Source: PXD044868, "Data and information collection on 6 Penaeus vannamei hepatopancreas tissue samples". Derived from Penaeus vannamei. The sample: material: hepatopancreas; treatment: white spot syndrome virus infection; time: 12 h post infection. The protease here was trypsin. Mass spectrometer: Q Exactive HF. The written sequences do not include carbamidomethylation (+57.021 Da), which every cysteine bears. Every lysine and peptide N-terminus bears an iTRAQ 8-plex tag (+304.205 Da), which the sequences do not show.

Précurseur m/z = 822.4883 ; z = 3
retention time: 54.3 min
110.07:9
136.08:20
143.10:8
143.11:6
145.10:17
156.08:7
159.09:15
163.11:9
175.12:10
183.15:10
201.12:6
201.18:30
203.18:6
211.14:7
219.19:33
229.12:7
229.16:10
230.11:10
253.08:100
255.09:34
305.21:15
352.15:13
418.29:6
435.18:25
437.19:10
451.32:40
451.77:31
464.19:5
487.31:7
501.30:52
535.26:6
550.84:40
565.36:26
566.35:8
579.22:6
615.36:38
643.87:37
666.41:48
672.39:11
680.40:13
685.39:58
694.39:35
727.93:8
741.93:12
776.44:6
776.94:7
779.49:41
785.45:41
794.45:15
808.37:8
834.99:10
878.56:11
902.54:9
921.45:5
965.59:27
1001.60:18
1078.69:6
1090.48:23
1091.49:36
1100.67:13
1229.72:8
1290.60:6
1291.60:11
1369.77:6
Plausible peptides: {"RIEQAVVEGTISVLTNK": "confident"}
Formula: C94[13C]14H189N29[15N]2O33
Calculated monoisotopic mass: 2464.4474 Da
Bond coverage: 12 of 16
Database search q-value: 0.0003
Precursor neutral mass: 2464.443 Da
Residues the ladder does not order: R1-A5
Peak labels: y1 = 451.32 | y2 = 565.36 | y3 = 666.41 | y4 = 779.49 | y5 = 878.56 | y6 = 965.59 | b5 = 902.54 | b5 2+ = 451.77 | b6 = 1001.60 | b6 2+ = 501.30 | b7 = 1100.67 | b7 2+ = 550.84 | b8 = 1229.72 | b8 2+ = 615.36 | b9 2+ = 643.87 | b10 2+ = 694.39 | b12 2+ = 794.45 | b10-H2O = 1369.77 | b10-H2O 2+ = 685.39 | b11-H2O 2+ = 741.93 | b12-H2O 2+ = 785.45 | b13-H2O 2+ = 834.99 | internal IS = 201.12 | internal VE = 229.12